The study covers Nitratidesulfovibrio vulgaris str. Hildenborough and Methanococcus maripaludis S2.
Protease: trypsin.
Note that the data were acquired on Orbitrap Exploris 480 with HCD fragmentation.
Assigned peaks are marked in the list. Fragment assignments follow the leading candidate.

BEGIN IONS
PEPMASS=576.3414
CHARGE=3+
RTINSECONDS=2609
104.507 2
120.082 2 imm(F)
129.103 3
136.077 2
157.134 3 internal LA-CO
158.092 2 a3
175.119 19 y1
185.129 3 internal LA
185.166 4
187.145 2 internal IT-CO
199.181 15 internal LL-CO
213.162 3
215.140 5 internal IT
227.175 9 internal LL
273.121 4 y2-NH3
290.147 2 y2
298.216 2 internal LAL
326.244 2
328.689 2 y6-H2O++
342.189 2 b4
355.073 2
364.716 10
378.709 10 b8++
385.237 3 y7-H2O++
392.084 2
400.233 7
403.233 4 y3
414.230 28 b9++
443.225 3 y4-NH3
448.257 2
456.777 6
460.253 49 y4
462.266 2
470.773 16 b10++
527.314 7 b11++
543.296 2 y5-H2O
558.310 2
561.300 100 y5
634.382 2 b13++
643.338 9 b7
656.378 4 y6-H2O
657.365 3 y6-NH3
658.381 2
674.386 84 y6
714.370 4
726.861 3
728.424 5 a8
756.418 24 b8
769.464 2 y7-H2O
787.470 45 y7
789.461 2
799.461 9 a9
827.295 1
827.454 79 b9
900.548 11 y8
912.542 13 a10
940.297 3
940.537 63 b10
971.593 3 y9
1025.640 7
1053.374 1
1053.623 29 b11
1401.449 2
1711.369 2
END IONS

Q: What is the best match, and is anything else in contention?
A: GGARPFGLALLITGIDR (near certain)

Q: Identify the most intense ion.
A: The ion y5 gives the peak at m/z 561.300; it corresponds to the last 5 residues (TGIDR), charge 1+.